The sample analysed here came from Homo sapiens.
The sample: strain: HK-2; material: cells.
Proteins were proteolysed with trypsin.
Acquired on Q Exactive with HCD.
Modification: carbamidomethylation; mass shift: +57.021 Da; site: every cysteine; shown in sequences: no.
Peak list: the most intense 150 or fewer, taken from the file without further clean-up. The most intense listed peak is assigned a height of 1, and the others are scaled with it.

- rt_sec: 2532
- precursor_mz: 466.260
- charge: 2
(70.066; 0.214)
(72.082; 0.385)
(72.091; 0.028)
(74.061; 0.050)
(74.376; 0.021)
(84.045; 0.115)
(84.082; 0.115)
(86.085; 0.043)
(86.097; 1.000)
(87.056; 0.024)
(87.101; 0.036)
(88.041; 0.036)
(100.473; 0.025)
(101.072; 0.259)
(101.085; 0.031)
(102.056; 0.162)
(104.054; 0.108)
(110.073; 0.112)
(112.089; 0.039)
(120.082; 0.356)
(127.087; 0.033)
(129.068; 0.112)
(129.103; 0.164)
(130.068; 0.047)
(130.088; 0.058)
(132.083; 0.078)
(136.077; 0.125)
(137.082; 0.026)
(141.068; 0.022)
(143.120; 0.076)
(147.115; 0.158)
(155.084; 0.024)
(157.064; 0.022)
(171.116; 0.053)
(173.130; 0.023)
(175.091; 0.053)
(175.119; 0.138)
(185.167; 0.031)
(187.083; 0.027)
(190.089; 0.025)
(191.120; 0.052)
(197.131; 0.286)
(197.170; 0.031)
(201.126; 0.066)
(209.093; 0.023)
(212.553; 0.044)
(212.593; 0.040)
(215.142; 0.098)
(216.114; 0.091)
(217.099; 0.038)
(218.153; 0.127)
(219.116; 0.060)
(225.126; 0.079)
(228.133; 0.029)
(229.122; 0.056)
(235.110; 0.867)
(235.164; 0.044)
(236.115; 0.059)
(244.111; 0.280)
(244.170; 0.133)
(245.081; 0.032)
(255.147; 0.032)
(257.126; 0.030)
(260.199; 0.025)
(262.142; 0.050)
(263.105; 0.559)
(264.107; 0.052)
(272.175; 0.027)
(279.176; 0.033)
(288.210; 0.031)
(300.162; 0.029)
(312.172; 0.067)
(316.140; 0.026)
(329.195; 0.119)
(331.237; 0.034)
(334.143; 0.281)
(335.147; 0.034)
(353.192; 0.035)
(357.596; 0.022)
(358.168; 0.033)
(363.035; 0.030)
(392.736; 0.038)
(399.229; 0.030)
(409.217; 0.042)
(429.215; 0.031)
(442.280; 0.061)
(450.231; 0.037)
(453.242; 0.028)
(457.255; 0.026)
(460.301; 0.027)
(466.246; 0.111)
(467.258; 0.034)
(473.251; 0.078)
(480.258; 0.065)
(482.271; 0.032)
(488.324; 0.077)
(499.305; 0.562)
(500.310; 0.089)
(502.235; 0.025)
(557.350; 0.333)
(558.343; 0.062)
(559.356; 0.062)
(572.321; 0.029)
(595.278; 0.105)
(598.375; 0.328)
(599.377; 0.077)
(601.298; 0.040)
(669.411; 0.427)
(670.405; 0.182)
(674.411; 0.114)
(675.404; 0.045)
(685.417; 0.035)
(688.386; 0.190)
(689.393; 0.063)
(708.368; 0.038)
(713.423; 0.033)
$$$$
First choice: DFAVGLGPR
Confidence: 99%
Next best: none
Molecular formula: C42H66N12O12
Monoisotopic mass: 930.4923 Da
Share of listed intensity explained: 51%
Backbone bonds with an ion: 7 of 8
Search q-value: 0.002
Protein match: Carnitine O-palmitoyltransferase 1, liver isoform (CPT1A, P50416)
Organism: Homo sapiens
Specificity: one end was not made by the enzyme
Order not fixed by the main ion series: D1-F2
Peak annotations: P immonium 70.066 | V immonium 72.082 | L/I immonium 86.097 | L/I immonium isotope 87.101 | a1 88.041 | R-NH3 immonium 112.089 | F immonium 120.082 | int. GP-CO 127.087 | int. AV-CO 143.120 | int. GP 155.084 | int. AV 171.116 | y1 175.119 | int. FA-CO 191.120 | int. FA 219.116 | a2 235.110 | a2 isotope 236.115 | y2-NH3 255.147 | b2 263.105 | b2 isotope 264.107 | y2 272.175 | y3-NH3 312.172 | y3 329.195 | b3 334.143 | b3 isotope 335.147 | y4 442.280 | parent-H2O^2+ 457.255 | y5-NH3 482.271 | y5 499.305 | y5 isotope 500.310 | y6 598.375 | y6 isotope 599.377 | y7 669.411